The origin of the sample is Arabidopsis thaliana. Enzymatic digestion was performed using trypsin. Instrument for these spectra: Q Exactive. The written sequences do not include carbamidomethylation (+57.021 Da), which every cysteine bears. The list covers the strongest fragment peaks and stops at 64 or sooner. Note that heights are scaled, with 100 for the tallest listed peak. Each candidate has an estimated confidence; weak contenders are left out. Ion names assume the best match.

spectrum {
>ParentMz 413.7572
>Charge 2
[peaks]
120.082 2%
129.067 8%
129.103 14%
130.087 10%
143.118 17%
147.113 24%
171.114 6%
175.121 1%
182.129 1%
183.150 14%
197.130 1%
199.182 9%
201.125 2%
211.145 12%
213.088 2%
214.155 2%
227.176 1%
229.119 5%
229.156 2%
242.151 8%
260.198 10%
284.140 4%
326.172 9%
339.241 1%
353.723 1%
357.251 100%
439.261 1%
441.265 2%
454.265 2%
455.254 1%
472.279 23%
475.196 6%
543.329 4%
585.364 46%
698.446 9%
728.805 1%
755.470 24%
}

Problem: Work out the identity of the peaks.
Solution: y1 at 147.113, y2 at 260.198, y3 at 357.251, y4 at 472.279, y5 at 585.364, y6 at 698.446, y7 at 755.470, b2 at 129.067, b3 at 242.151, y1-H2O at 129.103, y1-NH3 at 130.087, y3-H2O at 339.241, y4-H2O at 454.265, y4-NH3 at 455.254, a3 at 214.155, int GI-CO at 143.118, int GI at 171.114, int PL-CO at 183.150, int II-CO at 199.182, int ID-CO at 201.125, int PL at 211.145, int DP at 213.088, int II at 227.176, int ID at 229.119, int IDP at 326.172

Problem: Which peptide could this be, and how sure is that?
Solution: AGIIDPLK, probability 99%

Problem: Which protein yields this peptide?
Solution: Chaperonin CPN60, mitochondrial (CPN60, P29197), residues 522 to 529 (not unique: other genes encoding it, 5).